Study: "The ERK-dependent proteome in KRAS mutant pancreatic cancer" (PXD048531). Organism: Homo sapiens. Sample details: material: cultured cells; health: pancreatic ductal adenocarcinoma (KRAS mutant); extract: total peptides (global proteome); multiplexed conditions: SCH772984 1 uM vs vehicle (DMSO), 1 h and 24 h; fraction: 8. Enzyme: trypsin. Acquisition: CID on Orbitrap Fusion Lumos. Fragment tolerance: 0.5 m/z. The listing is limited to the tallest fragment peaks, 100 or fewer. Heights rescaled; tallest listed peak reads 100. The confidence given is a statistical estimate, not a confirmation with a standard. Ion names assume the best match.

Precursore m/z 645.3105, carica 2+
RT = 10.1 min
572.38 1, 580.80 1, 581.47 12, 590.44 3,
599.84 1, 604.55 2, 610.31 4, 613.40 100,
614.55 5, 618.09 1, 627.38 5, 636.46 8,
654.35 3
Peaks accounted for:
b3 654.35
Candidates, best first:
1) [TMTpro]-SM[Oxidation]DNM[Oxidation]TVR (60%)